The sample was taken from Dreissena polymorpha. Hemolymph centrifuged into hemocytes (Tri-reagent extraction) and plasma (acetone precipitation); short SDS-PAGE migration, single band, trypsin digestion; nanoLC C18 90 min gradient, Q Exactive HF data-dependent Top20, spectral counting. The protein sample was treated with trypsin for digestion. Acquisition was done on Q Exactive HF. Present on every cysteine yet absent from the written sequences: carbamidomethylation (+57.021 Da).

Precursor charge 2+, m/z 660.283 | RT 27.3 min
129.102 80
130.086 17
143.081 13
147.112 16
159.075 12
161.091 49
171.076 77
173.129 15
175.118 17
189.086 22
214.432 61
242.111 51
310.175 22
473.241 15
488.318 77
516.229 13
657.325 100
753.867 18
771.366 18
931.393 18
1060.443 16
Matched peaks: 129.10 [y1-H2O] | 130.09 [y1-NH3] | 147.11 [y1] | 159.08 [int SA] | 161.09 [a2] | 171.08 [b2-H2O] | 189.09 [b2] | 242.11 [b3-H2O] | 310.18 [y2] | 473.24 [y3] | 657.33 [y5] | 771.37 [y6] | 931.39 [y7] | 1060.44 [y8]
Plausible peptides:
1) TSAECNPSYYK [0.99]
PTMs: only the fixed ones | Explained intensity: 70% | Bonds covered: 8 of 10 | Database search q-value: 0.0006 | Protein match: beta-N-acetylhexosaminidase (DPMN_001001, A0A9D4MGY9) | Organism: Dreissena polymorpha | Measured neutral mass: 1318.551 Da